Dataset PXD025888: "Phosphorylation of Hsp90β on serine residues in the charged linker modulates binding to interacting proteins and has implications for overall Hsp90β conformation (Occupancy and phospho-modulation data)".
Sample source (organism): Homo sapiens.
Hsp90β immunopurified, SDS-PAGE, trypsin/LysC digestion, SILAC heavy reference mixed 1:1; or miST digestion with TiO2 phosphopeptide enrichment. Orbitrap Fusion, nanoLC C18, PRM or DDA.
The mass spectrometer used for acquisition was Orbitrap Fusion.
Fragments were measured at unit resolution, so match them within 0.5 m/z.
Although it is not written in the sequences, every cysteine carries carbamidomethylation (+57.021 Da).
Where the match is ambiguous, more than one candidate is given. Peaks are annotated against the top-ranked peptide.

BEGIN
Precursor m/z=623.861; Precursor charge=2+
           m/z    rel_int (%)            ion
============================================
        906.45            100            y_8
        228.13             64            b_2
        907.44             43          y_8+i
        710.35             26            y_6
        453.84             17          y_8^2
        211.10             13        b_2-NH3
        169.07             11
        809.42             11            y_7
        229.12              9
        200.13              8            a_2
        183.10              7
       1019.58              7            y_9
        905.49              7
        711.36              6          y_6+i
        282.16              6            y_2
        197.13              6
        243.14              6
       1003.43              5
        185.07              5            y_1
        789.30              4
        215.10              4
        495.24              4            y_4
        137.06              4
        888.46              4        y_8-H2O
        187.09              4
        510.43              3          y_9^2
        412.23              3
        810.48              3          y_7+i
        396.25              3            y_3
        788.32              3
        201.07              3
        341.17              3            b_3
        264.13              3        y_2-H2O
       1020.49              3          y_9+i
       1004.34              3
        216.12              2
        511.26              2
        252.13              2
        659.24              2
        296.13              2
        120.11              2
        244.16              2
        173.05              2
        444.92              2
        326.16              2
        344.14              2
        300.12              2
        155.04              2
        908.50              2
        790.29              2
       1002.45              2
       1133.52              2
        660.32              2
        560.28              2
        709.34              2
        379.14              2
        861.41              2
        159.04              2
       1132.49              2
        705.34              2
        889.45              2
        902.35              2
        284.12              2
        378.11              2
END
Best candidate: LNIPVSQVNPR[Label:13C(6)15N(4)], confident
Modifications: a heavy SILAC label on R11 | Calculated mass: 1245.7069 Da | Share of listed intensity explained: 71%